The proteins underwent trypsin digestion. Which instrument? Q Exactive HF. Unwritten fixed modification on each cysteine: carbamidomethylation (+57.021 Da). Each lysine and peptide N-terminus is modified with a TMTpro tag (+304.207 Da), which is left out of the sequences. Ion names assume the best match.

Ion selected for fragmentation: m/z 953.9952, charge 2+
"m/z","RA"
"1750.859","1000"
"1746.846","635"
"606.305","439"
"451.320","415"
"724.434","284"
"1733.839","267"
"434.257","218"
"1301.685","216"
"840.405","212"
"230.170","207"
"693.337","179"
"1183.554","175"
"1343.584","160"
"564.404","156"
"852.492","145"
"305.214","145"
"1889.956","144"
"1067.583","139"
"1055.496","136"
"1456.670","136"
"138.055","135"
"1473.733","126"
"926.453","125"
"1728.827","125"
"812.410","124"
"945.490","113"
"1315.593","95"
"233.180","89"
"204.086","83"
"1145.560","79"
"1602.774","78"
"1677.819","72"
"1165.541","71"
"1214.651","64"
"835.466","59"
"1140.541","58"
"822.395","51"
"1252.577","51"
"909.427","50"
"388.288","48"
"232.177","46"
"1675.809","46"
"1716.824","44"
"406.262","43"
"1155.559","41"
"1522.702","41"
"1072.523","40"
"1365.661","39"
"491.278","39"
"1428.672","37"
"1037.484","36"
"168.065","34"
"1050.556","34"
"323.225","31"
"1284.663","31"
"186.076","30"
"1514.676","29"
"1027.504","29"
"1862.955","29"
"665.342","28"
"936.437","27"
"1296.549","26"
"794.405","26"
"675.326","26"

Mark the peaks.
451.320 (y1 +K); 564.404 (y2 +L); 724.434 (y3 +C); 852.492 (y4 +Q); 1067.583 (y6 +NT); 1214.651 (y7 +F); 1301.685 (y8 +S); 1473.733 (y10 +GD); 434.257 (b1 +E); 491.278 (b2 +G); 606.305 (b3 +D); 693.337 (b4 +S); 840.405 (b5 +F); 1055.496 (b7 +NT); 1183.554 (b8 +Q); 1343.584 (b9 +C); 1456.670 (b10 +L); 835.466 (y4-NH3); 1050.556 (y6-NH3); 1284.663 (y8-NH3); 675.326 (b4-H2O); 822.395 (b5-H2O); 936.437 (b6-H2O); 1037.484 (b7-H2O); 1165.541 (b8-H2O); 406.262 (a1); 665.342 (a4); 812.410 (a5); 1027.504 (a7); 1155.559 (a8); 1315.593 (a9); 1428.672 (a10); 945.490 (p-NH3 2+); 305.214 (intact tag)

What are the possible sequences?
1. EGDSFNTQCLK | very strong

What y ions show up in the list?
y1, y2, y3, y4, y6, y7, y8 and y10.

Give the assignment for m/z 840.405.
The ion observed at m/z 840.405 is b5. It represents the first 5 residues (EGDSF), charge 1+.

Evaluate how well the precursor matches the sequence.
m/z calculated: 953.9949. Resulting error: +0.4 ppm.